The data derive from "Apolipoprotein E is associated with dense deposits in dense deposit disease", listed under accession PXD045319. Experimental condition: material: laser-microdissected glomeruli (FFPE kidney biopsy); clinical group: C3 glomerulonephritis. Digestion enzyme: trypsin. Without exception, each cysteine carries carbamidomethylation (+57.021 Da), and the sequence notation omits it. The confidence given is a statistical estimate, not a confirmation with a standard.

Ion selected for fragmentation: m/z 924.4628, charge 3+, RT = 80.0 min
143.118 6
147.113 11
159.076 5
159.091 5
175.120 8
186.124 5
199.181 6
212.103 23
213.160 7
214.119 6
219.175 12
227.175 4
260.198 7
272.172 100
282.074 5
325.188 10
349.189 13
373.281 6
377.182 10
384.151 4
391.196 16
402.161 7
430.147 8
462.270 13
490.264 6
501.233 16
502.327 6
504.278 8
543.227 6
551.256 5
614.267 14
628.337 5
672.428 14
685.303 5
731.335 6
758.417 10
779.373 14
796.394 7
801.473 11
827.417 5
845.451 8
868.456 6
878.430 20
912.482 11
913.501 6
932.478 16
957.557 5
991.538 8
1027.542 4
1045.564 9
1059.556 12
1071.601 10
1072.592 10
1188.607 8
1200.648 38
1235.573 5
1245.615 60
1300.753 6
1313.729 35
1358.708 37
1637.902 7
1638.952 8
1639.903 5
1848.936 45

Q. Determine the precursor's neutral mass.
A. First m/z − 1.00728, then × 3: 2770.367 Da.

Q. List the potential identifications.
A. DATNVGDEGGFAPNILENK[+27.9949]EGLELLK
Confidence in the match: 0.90
Could also be: n/a

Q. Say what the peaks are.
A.
m/z 147.113: y1
m/z 159.076: a2
m/z 260.198: y2
m/z 325.188: internal PNI
m/z 373.281: y3
m/z 384.151: b4-H2O
m/z 402.161: b4
m/z 501.233: b5
m/z 502.327: y4
m/z 672.428: y6
m/z 801.473: y7
m/z 957.557: y8
m/z 1071.601: y9
m/z 1200.648: y10
m/z 1313.729: y11
m/z 1637.902: y14

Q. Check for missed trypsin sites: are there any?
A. Missed sites: 0.

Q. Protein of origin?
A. Alpha-enolase (ENO1, P06733), residues 203 to 228.